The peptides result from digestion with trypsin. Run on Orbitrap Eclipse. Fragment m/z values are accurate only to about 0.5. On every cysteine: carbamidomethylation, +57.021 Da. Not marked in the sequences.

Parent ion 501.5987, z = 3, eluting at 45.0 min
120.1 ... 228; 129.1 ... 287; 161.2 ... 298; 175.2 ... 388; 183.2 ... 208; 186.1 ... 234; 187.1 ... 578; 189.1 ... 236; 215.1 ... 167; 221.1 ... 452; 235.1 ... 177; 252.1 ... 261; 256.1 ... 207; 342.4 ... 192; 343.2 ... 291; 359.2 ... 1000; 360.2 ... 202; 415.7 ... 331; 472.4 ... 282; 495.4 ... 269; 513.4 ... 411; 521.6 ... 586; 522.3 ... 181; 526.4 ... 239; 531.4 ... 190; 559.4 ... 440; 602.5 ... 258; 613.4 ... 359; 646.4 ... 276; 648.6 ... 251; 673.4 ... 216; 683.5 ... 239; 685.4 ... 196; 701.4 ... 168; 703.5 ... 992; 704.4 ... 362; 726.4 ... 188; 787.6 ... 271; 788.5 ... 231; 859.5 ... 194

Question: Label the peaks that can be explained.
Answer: 175.2 = y1; 359.2 = y3; 472.4 = y4; 559.4 = y5; 646.4 = y6; 703.5 = y7; 859.5 = y9; 189.1 = b2; 343.2 = b4; 531.4 = b6; 685.4 = y7-18; 513.4 = b6-18; 161.2 = a2; 701.4 = b8 or y15^2; 360.2 = y3+i; 704.4 = y7+i

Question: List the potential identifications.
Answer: TSPGTSLGVGSSLPSR (99%)

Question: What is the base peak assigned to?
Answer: m/z 359.2 represents y3, namely the last 3 residues (PSR), charge 1+.

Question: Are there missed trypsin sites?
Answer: Zero missed sites.

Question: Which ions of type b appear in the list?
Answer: b2, b4 and b6.

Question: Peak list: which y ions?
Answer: y1, y3, y4, y5, y6, y7 and y9.